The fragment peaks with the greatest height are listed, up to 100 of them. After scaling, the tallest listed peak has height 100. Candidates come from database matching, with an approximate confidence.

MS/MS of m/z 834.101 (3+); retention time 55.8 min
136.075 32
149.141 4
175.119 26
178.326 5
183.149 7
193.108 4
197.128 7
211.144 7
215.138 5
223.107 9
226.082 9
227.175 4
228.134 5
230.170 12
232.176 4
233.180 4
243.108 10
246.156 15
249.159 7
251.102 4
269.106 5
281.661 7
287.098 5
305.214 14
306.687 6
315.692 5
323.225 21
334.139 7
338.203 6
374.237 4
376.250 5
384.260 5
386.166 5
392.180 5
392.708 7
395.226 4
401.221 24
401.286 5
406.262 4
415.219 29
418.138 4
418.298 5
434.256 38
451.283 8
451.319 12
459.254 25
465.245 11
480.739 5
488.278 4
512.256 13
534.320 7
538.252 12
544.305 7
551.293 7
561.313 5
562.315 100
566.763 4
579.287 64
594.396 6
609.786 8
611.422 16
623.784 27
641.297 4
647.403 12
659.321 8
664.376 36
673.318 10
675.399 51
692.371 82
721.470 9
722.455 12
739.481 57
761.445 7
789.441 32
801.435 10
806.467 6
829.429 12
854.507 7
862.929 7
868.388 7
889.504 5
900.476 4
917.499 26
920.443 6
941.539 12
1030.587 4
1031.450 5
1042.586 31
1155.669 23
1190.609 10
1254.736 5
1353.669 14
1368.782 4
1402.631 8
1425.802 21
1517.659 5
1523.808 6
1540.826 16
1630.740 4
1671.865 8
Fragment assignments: {"175.119": "y1", "401.286": "y3", "611.422": "y5", "739.481": "y6", "854.507": "y7", "941.539": "y8", "1042.586": "y9", "1155.669": "y10", "1254.736": "y11", "1368.782": "y12", "1425.802": "y13", "1540.826": "y14", "1671.865": "y15", "465.245": "b1", "579.287": "b2", "692.371": "b3", "829.429": "b4", "415.219": "b4++", "480.739": "b5++", "538.252": "b6++", "566.763": "b7++", "623.784": "b8++", "673.318": "b9++", "384.260": "y3-NH3", "594.396": "y5-NH3", "722.455": "y6-NH3", "1523.808": "y14-NH3", "551.293": "a2", "664.376": "a3", "801.435": "a4", "183.149": "int. PI-CO", "197.128": "int. IT-H2O", "211.144": "int. PI", "215.138": "int. IT", "227.175": "int. IL", "228.134": "int. NL", "269.106": "int. HM", "287.098": "int. N[Deamidated]GN", "386.166": "int. N[Deamidated]GNV", "418.138": "int. MN[Deamidated]GN", "305.214": "cleaved tag"}
Candidate: [TMTpro]-C[Carbamidomethyl]NLHMN[Deamidated]GNVITSDQPILLR
Assignment confidence: 0.99
Mods: a TMTpro tag on the N-terminus, carbamidomethylation on C1 and deamidation on N6
Elemental formula: C100[13C]7H179N29[15N]2O33S2
Cleavages seen: 16 of 18
From protein: Polymerase delta-interacting protein 3 (POLDIP3, Q9BY77)
Location: 346-364
Organism: Homo sapiens
Observed mass: 2499.281 Da

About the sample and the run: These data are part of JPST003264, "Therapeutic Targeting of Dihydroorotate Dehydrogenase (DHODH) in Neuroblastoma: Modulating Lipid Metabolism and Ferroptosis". In terms of species, the sample is from Homo sapiens. Sample details: strain: SK-N-BE(2)C; material: cells; medium: DMEM with 10% fetal bovine serum; mixed conditions: Regorafenib vs DMSO vehicle, DHODH shRNA knockdown vs LacZ control; fraction: fraction 7. The peptides result from digestion with trypsin. The instrument was Orbitrap Fusion Lumos, and the fragmentation method was HCD.